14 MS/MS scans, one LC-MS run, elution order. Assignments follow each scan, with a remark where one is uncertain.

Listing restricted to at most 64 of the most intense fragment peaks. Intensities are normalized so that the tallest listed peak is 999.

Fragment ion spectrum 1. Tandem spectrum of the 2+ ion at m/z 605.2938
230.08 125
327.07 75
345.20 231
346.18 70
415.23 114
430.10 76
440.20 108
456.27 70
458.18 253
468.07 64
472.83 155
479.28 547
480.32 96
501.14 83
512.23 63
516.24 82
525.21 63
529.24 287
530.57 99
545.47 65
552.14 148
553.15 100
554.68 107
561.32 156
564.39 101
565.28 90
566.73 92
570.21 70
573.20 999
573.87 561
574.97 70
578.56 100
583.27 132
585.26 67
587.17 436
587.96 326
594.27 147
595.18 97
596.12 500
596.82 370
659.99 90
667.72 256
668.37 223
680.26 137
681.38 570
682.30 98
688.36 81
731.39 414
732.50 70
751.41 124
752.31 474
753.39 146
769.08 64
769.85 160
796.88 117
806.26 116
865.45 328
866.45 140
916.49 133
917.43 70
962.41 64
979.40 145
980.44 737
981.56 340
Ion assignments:
| m/z | ion |
|---|---|
| 479.28 | y4 |
| 594.27 | y5 |
| 681.38 | y6 |
| 752.31 | y7 |
| 865.45 | y8 |
| 980.44 | y9 |
| 230.08 | b2 |
| 345.20 | b3 |
| 458.18 | b4 |
| 529.24 | b5 |
| 731.39 | b7 |
| 962.41 | y9-H2O |
| 327.07 | b3-H2O |
| 440.20 | b4-H2O |
| 512.23 | b5-NH3 |
| 596.12 | p-H2O++ |
| 480.32 | y4 isotope |
| 682.30 | y6 isotope |
| 732.50 | b7 isotope |
| 753.39 | y7 isotope |
| 866.45 | y8 isotope |
| 981.56 | y9 isotope |
Top candidate: TKDLASN[Deamidated]AM[Oxidation]NK (95%)

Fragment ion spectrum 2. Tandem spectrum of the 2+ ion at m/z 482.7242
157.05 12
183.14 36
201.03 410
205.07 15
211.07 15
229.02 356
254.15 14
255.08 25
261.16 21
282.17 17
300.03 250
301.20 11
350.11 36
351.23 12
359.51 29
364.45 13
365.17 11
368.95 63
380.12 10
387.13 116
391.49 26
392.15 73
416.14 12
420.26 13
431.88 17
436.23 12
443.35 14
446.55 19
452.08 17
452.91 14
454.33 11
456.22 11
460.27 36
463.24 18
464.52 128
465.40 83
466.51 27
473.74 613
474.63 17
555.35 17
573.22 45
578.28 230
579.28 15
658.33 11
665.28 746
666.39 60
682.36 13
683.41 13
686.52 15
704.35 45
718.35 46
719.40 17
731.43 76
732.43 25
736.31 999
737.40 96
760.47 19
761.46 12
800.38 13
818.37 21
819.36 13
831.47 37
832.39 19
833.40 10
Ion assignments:
| m/z | ion |
|---|---|
| 261.16 | y2 |
| 392.15 | y3 |
| 578.28 | y5 |
| 665.28 | y6 |
| 736.31 | y7 |
| 229.02 | b2 |
| 300.03 | b3 |
| 387.13 | b4 |
| 573.22 | b6 |
| 704.35 | b7 |
| 818.37 | b8 |
| 718.35 | y7-H2O |
| 831.47 | y8-H2O |
| 201.03 | a2 |
| 473.74 | p-H2O++ |
| 579.28 | y5 isotope |
| 666.39 | y6 isotope |
| 719.40 | y7-H2O isotope |
| 737.40 | y7 isotope |
| 819.36 | b8 isotope |
Top candidate: DLASN[Deamidated]AMNK (95%)

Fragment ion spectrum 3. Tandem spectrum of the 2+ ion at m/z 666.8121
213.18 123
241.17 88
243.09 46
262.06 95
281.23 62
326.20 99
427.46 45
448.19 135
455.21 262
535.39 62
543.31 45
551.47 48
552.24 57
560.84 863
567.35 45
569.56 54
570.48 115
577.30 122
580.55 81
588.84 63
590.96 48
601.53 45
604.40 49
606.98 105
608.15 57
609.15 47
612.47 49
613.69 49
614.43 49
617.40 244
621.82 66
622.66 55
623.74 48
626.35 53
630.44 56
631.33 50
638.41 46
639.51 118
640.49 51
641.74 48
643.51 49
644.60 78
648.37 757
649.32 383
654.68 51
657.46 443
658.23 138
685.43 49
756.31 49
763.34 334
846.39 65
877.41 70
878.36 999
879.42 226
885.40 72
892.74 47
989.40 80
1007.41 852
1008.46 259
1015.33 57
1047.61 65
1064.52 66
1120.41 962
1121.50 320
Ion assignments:
| m/z | ion |
|---|---|
| 262.06 | y2 |
| 448.19 | y4 |
| 577.30 | y5 |
| 648.37 | y6 |
| 763.34 | y7 |
| 878.36 | y8 |
| 1007.41 | y9 |
| 1120.41 | y10 |
| 560.84 | y10++ |
| 617.40 | y11++ |
| 213.18 | b2 |
| 326.20 | b3 |
| 455.21 | b4 |
| 570.48 | b5 |
| 685.43 | b6 |
| 756.31 | b7 |
| 885.40 | b8 |
| 989.40 | y9-H2O |
| 649.32 | y6 isotope |
| 879.42 | y8 isotope |
| 1008.46 | y9 isotope |
| 1121.50 | y10 isotope |
Top candidate: VLLEDN[Deamidated]AEGEDK (99%)

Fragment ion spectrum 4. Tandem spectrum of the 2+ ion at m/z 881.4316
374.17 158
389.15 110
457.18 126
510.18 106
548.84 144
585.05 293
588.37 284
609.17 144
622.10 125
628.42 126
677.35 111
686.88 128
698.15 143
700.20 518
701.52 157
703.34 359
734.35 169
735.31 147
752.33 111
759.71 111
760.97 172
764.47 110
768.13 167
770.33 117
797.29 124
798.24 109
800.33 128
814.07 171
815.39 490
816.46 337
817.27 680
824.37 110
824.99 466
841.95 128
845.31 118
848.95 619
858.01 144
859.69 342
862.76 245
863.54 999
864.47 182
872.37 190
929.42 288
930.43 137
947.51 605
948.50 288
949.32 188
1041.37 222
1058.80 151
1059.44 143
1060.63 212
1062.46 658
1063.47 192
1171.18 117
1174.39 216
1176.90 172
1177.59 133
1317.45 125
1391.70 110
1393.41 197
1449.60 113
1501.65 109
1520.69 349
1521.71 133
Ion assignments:
| m/z | ion |
|---|---|
| 374.17 | y4 |
| 588.37 | y6 |
| 703.34 | y7 |
| 947.51 | y9 |
| 1062.46 | y10 |
| 1177.59 | y11 |
| 1449.60 | y15 |
| 1520.69 | y16 |
| 760.97 | y16++ |
| 824.99 | y17++ |
| 700.20 | b8 |
| 815.39 | b9 |
| 1059.44 | b11 |
| 1174.39 | b12 |
| 1501.65 | b15 |
| 929.42 | y9-H2O |
| 797.29 | b9-H2O |
| 1041.37 | b11-H2O |
| 872.37 | p-H2O++ |
| 948.50 | y9 isotope |
| 1063.47 | y10 isotope |
| 1521.71 | y16 isotope |
Top candidate: IKAGGGTN[Deamidated]N[Deamidated]EDDLTLGGK (98%)

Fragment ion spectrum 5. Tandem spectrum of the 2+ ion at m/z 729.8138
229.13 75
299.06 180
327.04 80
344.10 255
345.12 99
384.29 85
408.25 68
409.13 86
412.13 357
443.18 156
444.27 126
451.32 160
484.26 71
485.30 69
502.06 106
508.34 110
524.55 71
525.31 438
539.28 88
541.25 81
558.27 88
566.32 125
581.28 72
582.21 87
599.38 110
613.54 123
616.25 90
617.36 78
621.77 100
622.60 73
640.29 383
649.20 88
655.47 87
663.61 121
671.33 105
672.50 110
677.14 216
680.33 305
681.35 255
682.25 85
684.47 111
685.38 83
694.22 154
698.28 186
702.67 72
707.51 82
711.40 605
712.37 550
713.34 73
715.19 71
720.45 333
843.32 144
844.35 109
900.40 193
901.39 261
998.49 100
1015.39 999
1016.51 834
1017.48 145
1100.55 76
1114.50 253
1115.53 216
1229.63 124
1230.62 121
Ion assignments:
| m/z | ion |
|---|---|
| 451.32 | y3 |
| 566.32 | y4 |
| 681.35 | y5 |
| 901.39 | y7 |
| 1115.53 | y9 |
| 229.13 | b2 |
| 344.10 | b3 |
| 443.18 | b4 |
| 558.27 | b5 |
| 998.49 | y8-H2O |
| 327.04 | b3-NH3 |
| 541.25 | b5-NH3 |
| 720.45 | p-H2O++ |
| 682.25 | y5 isotope |
Top candidate: NNDVDGYDN[Deamidated]YIR (90%)

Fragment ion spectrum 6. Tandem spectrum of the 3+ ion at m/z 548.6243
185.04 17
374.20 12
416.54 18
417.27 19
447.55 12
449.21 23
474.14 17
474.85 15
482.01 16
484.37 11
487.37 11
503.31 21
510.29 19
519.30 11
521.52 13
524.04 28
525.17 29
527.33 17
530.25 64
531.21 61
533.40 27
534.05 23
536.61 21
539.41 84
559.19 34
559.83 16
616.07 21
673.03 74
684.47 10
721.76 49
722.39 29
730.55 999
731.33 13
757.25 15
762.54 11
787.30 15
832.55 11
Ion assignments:
| m/z | ion |
|---|---|
| 524.04 | y9++ |
| 559.19 | y10++ |
| 616.07 | y11++ |
| 673.03 | y12++ |
| 449.21 | y12+++ |
| 730.55 | y13++ |
| 525.17 | y14+++ |
Top candidate: AIDNLAVNLSNEN[Deamidated]KK (55%); else AIDNLAVN[Deamidated]LSNENKK (30%); else AIDNLAVNLSN[Deamidated]ENKK (10%)
The fragments leave the site open.

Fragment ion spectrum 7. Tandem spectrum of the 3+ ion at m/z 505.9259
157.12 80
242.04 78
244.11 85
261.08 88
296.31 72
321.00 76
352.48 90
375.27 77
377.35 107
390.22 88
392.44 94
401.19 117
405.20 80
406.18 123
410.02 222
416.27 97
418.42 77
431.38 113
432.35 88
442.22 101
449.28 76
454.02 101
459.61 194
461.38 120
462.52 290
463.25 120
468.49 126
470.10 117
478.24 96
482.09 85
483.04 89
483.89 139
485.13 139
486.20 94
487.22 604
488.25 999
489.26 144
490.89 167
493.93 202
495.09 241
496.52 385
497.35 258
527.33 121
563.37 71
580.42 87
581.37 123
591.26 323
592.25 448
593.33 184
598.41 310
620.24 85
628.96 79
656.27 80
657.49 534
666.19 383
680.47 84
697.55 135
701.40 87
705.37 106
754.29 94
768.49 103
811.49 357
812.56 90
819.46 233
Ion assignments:
| m/z | ion |
|---|---|
| 261.08 | y2 |
| 390.22 | y3 |
| 592.25 | y5 |
| 705.37 | y6 |
| 819.46 | y7 |
| 666.19 | y12++ |
| 527.33 | b5 |
| 598.41 | b6 |
| 697.55 | b7 |
| 811.49 | b8 |
| 406.18 | b8++ |
| 488.25 | y4-NH3 |
| 657.49 | y12-H2O++ |
| 580.42 | b6-H2O |
| 581.37 | b6-NH3 |
| 454.02 | b9-H2O++ |
| 157.12 | a2 |
| 489.26 | y4-NH3 isotope |
| 593.33 | y5 isotope |
| 812.56 | b8 isotope |
Top candidate: AIDNLAVNLSN[Deamidated]ENK (85%); else AIDNLAVNLSNEN[Deamidated]K (5%)
The fragments leave the site open.

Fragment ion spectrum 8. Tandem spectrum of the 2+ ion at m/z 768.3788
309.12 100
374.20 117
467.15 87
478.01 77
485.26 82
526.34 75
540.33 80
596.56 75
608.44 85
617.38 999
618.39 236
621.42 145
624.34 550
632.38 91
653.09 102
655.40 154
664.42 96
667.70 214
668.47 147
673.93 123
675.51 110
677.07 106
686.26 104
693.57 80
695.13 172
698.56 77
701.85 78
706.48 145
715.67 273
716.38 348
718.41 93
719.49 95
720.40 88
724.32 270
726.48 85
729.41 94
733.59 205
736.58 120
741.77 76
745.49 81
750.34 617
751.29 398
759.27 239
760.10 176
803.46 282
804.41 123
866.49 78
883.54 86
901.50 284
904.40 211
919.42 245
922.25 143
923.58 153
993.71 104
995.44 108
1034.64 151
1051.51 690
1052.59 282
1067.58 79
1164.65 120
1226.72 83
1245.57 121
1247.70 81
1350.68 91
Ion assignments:
| m/z | ion |
|---|---|
| 617.38 | y5 |
| 716.38 | y6 |
| 803.46 | y7 |
| 904.40 | y8 |
| 1051.51 | y9 |
| 526.34 | y9++ |
| 1164.65 | y10 |
| 1350.68 | y12 |
| 485.26 | b5 |
| 632.38 | b6 |
| 919.42 | b9 |
| 698.56 | y6-H2O |
| 467.15 | b5-H2O |
| 901.50 | b9-H2O |
| 759.27 | p-H2O++ |
| 618.39 | y5 isotope |
| 804.41 | y7 isotope |
| 1052.59 | y9 isotope |
Top candidate: GQGEIFTSVPNQMK (99%)

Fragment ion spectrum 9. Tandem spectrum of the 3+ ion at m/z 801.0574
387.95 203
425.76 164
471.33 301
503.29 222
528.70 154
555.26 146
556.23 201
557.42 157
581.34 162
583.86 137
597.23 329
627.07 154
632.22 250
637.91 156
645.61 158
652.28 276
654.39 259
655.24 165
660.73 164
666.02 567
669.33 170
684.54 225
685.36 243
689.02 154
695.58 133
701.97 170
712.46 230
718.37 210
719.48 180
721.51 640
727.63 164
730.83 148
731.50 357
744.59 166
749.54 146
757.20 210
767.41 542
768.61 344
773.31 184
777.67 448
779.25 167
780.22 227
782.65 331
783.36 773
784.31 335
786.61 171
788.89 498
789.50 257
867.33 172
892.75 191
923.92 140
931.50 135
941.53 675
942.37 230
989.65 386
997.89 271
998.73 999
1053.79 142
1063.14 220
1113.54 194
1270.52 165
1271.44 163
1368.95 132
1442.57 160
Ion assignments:
| m/z | ion |
|---|---|
| 632.22 | y6 |
| 731.50 | y7 |
| 941.53 | y9 |
| 471.33 | y9++ |
| 1113.54 | y11 |
| 721.51 | y14++ |
| 777.67 | y15++ |
| 666.02 | y19+++ |
| 1063.14 | y20++ |
| 730.83 | b13++ |
| 779.25 | b14++ |
| 1270.52 | b11-H2O |
| 1442.57 | b13-H2O |
| 503.29 | y5 or b4 |
| 998.73 | y10 or y19++ |
| 1271.44 | b11-H2O isotope |
Top candidate: EM[Oxidation]EPNDDIKEAN[Deamidated]GPIVEGVTVK (75%)

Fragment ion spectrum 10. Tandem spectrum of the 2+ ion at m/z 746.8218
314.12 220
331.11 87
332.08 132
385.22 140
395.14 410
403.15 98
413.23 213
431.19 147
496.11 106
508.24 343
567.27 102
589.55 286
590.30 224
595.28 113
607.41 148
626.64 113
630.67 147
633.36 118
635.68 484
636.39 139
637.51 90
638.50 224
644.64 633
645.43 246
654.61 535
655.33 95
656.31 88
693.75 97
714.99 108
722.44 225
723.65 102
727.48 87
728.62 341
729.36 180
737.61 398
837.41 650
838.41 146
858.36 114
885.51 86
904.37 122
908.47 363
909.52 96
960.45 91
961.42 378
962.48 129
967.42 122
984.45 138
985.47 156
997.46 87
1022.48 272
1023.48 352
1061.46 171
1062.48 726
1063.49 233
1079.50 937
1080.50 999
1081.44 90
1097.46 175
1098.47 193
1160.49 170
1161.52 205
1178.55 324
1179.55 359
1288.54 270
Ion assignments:
| m/z | ion |
|---|---|
| 496.11 | y3 |
| 633.36 | y4 |
| 904.37 | y7 |
| 961.42 | y8 |
| 1062.48 | y9 |
| 1161.52 | y10 |
| 332.08 | b3 |
| 431.19 | b4 |
| 997.46 | b10 |
| 1160.49 | b11 |
| 1288.54 | b12 |
| 314.12 | b3-H2O |
| 413.23 | b4-H2O |
| 727.48 | b8-H2O |
| 403.15 | a4 |
| 737.61 | p-H2O++ |
| 962.48 | y8 isotope |
| 1063.49 | y9 isotope |
Top candidate: TN[Deamidated]DVTGGVN[Deamidated]HYQW (95%)

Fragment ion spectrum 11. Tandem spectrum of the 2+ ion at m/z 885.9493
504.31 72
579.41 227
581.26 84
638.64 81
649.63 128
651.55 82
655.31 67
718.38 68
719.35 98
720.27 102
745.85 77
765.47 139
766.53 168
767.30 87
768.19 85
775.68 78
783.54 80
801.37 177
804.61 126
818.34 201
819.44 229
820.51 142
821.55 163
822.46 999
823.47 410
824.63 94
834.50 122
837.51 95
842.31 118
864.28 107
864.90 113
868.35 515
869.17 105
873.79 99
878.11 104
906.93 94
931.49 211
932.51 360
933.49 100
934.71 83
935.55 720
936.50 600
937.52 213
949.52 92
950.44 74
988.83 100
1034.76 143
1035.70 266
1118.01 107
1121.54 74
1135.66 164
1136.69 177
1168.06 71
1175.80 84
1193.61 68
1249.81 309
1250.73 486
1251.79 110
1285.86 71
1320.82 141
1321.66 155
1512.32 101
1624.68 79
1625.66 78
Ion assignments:
| m/z | ion |
|---|---|
| 579.41 | y5 |
| 765.47 | y7 |
| 822.46 | y8 |
| 935.55 | y9 |
| 1034.76 | y10 |
| 1135.66 | y11 |
| 1249.81 | y12 |
| 1320.82 | y13 |
| 804.61 | y16++ |
| 949.52 | b9 |
| 1121.54 | b11 |
| 1624.68 | b16 |
| 504.31 | b5-H2O |
| 719.35 | b7-H2O |
| 720.27 | b7-NH3 |
| 818.34 | b8-H2O |
| 819.44 | b8-NH3 |
| 931.49 | b9-H2O |
| 932.51 | b9-NH3 |
| 820.51 | b8-NH3 isotope |
| 823.47 | y8 isotope |
| 933.49 | b9-NH3 isotope |
| 1625.66 | b16 isotope |
Top candidate: YGTEANTVIGN[Deamidated]AGYVLK (95%)

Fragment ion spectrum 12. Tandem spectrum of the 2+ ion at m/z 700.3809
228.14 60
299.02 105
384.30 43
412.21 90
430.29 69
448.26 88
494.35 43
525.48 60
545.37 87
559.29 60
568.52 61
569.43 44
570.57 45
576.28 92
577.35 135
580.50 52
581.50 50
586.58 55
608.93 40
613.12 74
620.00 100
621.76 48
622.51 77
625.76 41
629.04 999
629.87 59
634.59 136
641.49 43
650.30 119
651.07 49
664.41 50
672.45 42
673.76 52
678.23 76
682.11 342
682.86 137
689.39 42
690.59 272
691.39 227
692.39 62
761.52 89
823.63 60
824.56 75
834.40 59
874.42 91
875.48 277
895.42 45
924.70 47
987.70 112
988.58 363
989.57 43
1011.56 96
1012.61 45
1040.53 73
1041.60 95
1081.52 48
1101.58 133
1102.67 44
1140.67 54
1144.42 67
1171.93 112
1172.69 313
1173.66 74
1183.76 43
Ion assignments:
| m/z | ion |
|---|---|
| 448.26 | y4 |
| 577.35 | y5 |
| 690.59 | y6 |
| 761.52 | y7 |
| 875.48 | y8 |
| 988.58 | y9 |
| 1101.58 | y10 |
| 1172.69 | y11 |
| 228.14 | b2 |
| 299.02 | b3 |
| 412.21 | b4 |
| 525.48 | b5 |
| 823.63 | b8 |
| 1081.52 | b10 |
| 430.29 | y4-H2O |
| 559.29 | y5-H2O |
| 672.45 | y6-H2O |
| 622.51 | b6-NH3 |
| 384.30 | a4 |
| 924.70 | a9 |
| 1140.67 | a11 |
| 989.57 | y9 isotope |
| 1102.67 | y10 isotope |
| 1173.66 | y11 isotope |
Top candidate: VQAIINALQ[Deamidated]ESGR (95%)

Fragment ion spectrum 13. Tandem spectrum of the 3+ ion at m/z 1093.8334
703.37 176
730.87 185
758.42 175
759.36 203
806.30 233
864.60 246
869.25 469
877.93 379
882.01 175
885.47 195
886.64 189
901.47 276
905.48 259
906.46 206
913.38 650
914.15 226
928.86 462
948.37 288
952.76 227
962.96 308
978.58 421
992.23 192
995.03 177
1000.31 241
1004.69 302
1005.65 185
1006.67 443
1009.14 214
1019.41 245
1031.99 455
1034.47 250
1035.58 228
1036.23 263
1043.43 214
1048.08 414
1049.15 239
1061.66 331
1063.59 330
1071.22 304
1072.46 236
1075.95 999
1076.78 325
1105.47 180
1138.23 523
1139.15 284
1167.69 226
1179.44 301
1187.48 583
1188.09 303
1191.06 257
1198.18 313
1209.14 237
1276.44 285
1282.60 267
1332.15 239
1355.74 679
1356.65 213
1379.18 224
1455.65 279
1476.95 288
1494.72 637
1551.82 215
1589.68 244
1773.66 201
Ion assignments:
| m/z | ion |
|---|---|
| 703.37 | y7 |
| 1034.47 | y10 |
| 1105.47 | y11 |
| 1355.74 | y13 |
| 1138.23 | y21++ |
| 1187.48 | y22++ |
| 806.30 | b8 |
| 905.48 | b9 |
| 1004.69 | b10 |
| 1167.69 | b11 |
| 1282.60 | b12 |
| 913.38 | b17++ |
| 1494.72 | b28++ |
| 1005.65 | b10 isotope |
| 1356.65 | y13 isotope |
Top candidate: LGYGGATWVVYDENNNAVSYATDDGQNLSGK isolated at M+1 (30%); else LGYGGATWVVYDEN[Deamidated]NNAVSYATDDGQNLSGK (30%); else LGYGGATWVVYDENN[Deamidated]NAVSYATDDGQNLSGK (15%); else LGYGGATWVVYDENNN[Deamidated]AVSYATDDGQNLSGK (10%)

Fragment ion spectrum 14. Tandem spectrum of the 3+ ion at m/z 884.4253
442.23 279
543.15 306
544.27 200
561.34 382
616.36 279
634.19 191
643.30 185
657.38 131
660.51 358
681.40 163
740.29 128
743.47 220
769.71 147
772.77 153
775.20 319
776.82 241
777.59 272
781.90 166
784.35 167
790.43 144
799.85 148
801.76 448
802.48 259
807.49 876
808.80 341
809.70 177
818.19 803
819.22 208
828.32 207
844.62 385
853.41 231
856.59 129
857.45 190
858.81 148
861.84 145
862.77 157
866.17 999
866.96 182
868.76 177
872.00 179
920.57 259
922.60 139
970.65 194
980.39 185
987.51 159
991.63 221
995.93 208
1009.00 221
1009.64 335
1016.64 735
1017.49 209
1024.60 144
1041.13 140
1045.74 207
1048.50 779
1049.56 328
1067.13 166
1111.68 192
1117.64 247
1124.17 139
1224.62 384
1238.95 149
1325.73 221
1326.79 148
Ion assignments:
| m/z | ion |
|---|---|
| 561.34 | y4 |
| 660.51 | y5 |
| 807.49 | y6 |
| 920.57 | y7 |
| 991.63 | y8 |
| 1048.50 | y9 |
| 818.19 | y14++ |
| 802.48 | b7 |
| 1016.64 | b9 |
| 1117.64 | b10 |
| 681.40 | b12++ |
| 801.76 | b14++ |
| 866.17 | b16++ |
| 922.60 | b17++ |
| 1045.74 | b19++ |
| 1238.95 | b22++ |
| 790.43 | y6-NH3 |
| 616.36 | b5-H2O |
| 1017.49 | b9 isotope |
| 1049.56 | y9 isotope |
Top candidate: EQNFDPATITN[Deamidated]EQLGALFVEEQR isolated at M+1 (75%); else EQNFDPATITNEQ[Deamidated]LGALFVEEQR isolated at M+1 (15%)

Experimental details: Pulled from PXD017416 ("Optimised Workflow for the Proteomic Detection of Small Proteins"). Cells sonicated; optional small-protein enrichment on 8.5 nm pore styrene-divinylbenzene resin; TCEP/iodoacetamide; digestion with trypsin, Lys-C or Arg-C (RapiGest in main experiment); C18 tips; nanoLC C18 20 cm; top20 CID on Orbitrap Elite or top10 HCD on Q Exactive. Conditions of this sample: organism: Bacillus subtilis; strain: 168 trp+; material: cells; extract: Arg-C digest; method: LTQ Orbitrap Elite, CID. Proteins were proteolysed with trypsin. Ion dissociation was performed by CID. Fragment m/z values are accurate only to about 0.5.